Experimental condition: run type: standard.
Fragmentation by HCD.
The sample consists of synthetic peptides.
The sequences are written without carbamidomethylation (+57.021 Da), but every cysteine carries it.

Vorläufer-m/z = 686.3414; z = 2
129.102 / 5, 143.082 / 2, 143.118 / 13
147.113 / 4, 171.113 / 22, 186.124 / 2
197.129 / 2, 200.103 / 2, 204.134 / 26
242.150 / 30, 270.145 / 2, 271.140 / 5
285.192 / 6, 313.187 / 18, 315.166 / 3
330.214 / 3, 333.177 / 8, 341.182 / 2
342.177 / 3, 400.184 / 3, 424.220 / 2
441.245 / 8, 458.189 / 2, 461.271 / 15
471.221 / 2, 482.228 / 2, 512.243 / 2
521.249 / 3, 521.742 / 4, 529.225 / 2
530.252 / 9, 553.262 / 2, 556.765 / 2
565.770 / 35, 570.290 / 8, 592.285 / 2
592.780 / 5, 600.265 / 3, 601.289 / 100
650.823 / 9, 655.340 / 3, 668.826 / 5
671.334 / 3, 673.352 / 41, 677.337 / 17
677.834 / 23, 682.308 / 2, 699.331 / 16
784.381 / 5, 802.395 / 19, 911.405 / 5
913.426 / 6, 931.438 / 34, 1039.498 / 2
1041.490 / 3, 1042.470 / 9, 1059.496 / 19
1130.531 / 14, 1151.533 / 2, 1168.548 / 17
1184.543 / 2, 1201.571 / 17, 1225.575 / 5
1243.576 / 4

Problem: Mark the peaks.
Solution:
601.289: y11++
673.352: y6+
565.770: y10++
931.438: y8+
242.150: b3+
204.134: y2+
677.834: precursor-NH3++
171.113: b2+
1059.496: y9+
802.395: y7+
313.187: b4+
1201.571: y11+
1168.548: b11+
677.337: precursor-H2O++
699.331: b7+
461.271: y4+
1130.531: y10+
143.118: a2+
1042.470: y9-NH3+
530.252: y9++
650.823: y12++
333.177: y3+
570.290: b6+
441.245: b5+
285.192: a4+
913.426: y8-H2O+
592.780: y11-NH3++
271.140: int(AAQ)
1225.575: b12+
911.405: b9+
784.381: y7-H2O+
129.102: y1-H2O+
147.113: y1+
521.742: y9-NH3++
655.340: y6-H2O+
521.249: y9-H2O++
315.166: y3-H2O+
400.184: int(AAQE)
671.334: a7+
1041.490: y9-H2O+
1039.498: b10+
592.285: y11-H2O++
556.765: y10-H2O++
341.182: int(PDK)
458.189: int(AQEE)
424.220: b5-NH3+
1151.533: b11-NH3+
553.262: b6-NH3+
1184.543: y11-NH3+
186.124: y2-H2O+
200.103: int(AQ)
143.082: int(AA)
682.308: b7-NH3+

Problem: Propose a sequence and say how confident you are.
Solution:
* AVAAQEEPDKEGK - confident, 99%

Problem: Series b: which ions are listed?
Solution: b2, b3, b4, b5, b6, b7, b9, b10, b11 and b12.

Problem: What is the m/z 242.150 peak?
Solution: That peak, m/z 242.150, is b3+: the first 3 residues (AVA), charge 1+.

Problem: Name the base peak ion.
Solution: The peak at m/z 601.289 belongs to y11++, i.e. the last 11 residues (AAQEEPDKEGK), charge 2+.

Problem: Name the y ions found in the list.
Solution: y1, y2, y3, y4, y6, y7, y8, y9, y10, y11 and y12.